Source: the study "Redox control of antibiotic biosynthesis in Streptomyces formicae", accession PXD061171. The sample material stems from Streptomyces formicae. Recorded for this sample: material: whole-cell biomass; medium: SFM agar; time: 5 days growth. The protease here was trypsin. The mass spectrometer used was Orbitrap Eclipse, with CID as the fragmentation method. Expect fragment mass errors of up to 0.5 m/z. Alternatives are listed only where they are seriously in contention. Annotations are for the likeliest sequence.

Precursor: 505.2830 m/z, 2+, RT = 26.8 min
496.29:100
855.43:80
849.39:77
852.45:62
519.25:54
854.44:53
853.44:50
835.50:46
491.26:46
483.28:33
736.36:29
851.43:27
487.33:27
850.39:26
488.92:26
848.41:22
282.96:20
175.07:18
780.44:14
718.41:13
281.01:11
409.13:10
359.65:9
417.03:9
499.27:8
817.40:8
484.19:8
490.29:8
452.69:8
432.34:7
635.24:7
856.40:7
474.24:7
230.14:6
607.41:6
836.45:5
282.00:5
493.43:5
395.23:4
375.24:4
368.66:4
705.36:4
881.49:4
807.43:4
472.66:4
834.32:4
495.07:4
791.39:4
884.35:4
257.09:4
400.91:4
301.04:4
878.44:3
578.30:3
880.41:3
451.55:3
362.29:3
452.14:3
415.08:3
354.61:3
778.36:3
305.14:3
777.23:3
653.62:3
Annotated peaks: 175.07 = y1 +R | 375.24 = y3 +TV | 432.34 = y4 +G | 519.25 = y5 +S | 362.29 = b1 +[+304.2071]-G | 491.26 = b2 +E | 578.30 = b3 +S | 635.24 = b4 +G | 736.36 = b5 +T | 835.50 = b6 +V | 718.41 = b5-H2O | 817.40 = b6-H2O | 807.43 = a6 | 496.29 = p-H2O++ | 836.45 = b6 M+1
Proposed peptide: [+304.2071]-GESGTVR (99%)
PTMs: a TMTpro tag on the N-terminus
Elemental formula: C35[13C]7H73N11[15N]2O15
Share of listed intensity explained: 33%
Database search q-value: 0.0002
From protein: ABC-type quaternary amine transporter (KY5_4461c, A0A291QCP8)
Location: 297-303
Measured neutral mass: 1008.551 Da
Stretches of unproven order: none